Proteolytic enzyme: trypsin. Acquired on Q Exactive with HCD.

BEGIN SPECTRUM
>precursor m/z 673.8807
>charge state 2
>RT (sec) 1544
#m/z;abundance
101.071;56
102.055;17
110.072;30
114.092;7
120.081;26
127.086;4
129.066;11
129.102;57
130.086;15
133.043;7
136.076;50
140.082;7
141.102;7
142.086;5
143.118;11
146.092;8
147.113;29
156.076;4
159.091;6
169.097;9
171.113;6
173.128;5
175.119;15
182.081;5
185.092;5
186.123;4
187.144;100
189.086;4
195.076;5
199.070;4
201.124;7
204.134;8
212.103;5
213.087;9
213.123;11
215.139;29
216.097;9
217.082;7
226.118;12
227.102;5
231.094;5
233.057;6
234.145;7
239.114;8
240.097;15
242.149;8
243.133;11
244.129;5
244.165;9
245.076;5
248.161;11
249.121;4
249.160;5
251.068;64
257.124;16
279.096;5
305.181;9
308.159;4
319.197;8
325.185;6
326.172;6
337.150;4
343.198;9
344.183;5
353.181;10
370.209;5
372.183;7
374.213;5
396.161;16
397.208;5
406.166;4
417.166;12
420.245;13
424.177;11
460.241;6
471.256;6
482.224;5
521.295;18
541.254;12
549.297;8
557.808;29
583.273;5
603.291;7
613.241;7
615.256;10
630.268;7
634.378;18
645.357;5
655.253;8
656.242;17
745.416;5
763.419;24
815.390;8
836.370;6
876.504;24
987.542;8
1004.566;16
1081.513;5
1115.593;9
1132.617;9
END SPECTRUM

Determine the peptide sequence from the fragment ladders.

The neutral mass calculated from the precursor m/z 673.8807 and charge 2+ is 1345.747 Da.

Reading the y ions from the C-terminus, with water plus a proton (19.018) as the start:
y1 147.113: +128.095 = K
y2 248.161: +101.048 = T
y3 319.197: +71.036 = A
y4 420.245: +101.048 = T
y5 521.295: +101.050 = T
y6 634.378: +113.083 = L/I
y7 763.419: +129.041 = E
y8 876.504: +113.085 = L/I
y9 1004.566: +128.062 = Q
y10 1132.617: +128.051 = Q
Delta mass, final y ion to intact peptide (MH+): 214.14 = possibly L/I + T (order not shown)

b series, N-terminal residue first, counted from a proton (1.007):
b2 215.139: +214.132 = possibly L/I + T (order not shown)
b3 343.198: +128.059 = Q
b4 471.256: +128.058 = Q

Combined: [214.132 Da]QQLELTTATK. These steps give only the mass of each gap. Read L as L or I.

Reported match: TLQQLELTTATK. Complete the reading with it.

The gap of 214.132 is TL, calculated 214.132.
Its calculated mass is 1345.745 Da, and the precursor gives 1345.747.

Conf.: 99%
Assignments: 187.144 -> a2, 129.102 -> y1-H2O, 101.071 -> Imm-Q, 147.113 -> y1, 557.808 -> y10-H2O 2+, 215.139 -> b2, 763.419 -> y7, 876.504 -> y8, 634.378 -> y6, 521.295 -> y5, 102.055 -> Imm-E, 1004.566 -> y9, 130.086 -> y1-NH3, 420.245 -> y4, 248.161 -> y2, 1132.617 -> y10, 343.198 -> b3, 1115.593 -> y10-NH3, 987.542 -> y9-NH3, 319.197 -> y3, 325.185 -> b3-H2O, 471.256 -> b4, 326.172 -> b3-NH3, 344.183 -> ELT internal, 370.209 -> LQQ internal